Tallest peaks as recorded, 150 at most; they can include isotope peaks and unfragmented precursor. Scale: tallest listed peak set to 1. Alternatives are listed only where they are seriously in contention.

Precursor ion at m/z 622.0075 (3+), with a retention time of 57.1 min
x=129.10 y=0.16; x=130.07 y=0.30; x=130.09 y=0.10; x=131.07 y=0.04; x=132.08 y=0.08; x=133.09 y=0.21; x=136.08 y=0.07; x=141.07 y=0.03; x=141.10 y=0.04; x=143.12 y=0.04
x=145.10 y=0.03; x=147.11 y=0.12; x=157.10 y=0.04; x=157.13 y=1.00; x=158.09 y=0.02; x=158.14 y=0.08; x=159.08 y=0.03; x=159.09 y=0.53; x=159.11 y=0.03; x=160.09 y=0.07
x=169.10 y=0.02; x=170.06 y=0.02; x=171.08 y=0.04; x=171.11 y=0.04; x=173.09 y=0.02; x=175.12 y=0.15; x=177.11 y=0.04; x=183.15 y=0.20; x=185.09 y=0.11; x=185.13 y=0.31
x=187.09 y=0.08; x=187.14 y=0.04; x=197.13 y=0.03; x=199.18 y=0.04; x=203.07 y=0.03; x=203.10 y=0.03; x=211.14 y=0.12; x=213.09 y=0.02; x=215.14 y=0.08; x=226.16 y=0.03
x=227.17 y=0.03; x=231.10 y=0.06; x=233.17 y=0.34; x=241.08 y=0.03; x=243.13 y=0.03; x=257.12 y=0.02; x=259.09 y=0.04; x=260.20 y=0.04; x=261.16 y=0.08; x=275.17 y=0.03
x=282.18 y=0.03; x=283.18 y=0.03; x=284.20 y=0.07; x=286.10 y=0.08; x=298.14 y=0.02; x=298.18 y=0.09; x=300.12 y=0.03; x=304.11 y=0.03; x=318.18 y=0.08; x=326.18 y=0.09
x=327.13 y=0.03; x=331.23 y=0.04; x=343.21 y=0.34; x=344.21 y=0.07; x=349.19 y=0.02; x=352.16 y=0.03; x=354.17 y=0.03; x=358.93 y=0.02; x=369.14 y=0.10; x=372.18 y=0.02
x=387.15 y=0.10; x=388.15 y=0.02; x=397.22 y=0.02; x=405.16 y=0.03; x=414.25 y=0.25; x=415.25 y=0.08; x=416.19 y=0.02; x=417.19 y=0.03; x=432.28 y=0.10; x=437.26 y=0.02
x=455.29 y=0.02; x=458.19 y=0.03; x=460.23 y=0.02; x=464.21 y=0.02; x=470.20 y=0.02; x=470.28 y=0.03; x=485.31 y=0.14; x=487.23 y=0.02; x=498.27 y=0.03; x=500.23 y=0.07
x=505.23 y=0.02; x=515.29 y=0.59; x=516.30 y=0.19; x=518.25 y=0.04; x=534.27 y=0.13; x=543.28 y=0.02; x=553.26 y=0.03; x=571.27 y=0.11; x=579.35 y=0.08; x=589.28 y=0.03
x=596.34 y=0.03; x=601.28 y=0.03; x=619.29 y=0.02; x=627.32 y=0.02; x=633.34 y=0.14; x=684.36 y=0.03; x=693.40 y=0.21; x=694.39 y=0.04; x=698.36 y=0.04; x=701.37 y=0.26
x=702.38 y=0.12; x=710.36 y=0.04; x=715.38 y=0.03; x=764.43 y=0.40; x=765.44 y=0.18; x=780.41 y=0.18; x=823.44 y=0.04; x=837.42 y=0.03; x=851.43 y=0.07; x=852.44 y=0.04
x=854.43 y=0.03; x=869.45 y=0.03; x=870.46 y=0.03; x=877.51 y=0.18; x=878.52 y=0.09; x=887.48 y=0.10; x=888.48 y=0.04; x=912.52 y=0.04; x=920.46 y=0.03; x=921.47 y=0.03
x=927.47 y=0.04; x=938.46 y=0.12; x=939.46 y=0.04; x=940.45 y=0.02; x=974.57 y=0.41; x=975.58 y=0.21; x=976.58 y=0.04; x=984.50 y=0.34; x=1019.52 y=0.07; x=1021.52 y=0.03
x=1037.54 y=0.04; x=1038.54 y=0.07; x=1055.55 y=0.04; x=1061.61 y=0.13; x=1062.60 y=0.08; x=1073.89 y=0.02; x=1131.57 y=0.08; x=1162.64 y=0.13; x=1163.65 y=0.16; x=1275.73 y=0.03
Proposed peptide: AISDTTLTSPLANFTALK
Conf.: high, 99%
Mods: none | Elemental formula: C83H138N20O28 | Monoisotopic mass: 1862.9989 Da | Observed mass: 1863.001 Da | Order not fixed by the main ion series: A1-I2, S3-T6
Fragment annotation: {"147.11": "y1", "260.20": "y2", "331.23": "y3", "432.28": "y4", "579.35": "y5", "693.40": "y6", "764.43": "y7", "877.51": "y8", "974.57": "y9", "1061.61": "y10", "1162.64": "y11", "1275.73": "y12", "185.13": "b2", "589.28": "b6", "129.10": "y1-H2O", "130.09": "y1-NH3", "571.27": "b6-H2O", "684.36": "b7-H2O", "157.13": "a2", "282.18": "internal PLA", "286.10": "internal SDT-H2O", "298.18": "internal SPL", "304.11": "internal SDT", "405.16": "internal SDTT", "158.14": "a2 13C", "694.39": "y6 13C", "765.44": "y7 13C", "878.52": "y8 13C", "975.58": "y9 13C", "976.58": "y9 13C2", "1062.60": "y10 13C", "1163.65": "y11 13C"}
Likely interfering peptide: VAILDPNDLNALEPLGAK (3+), giving b2 171.11, y3 275.17, b3 284.20, y5 485.31, y9 912.52

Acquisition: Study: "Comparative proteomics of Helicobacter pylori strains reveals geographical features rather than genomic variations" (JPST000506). Recorded for this sample: organism: Helicobacter pylori. The proteins underwent trypsin digestion.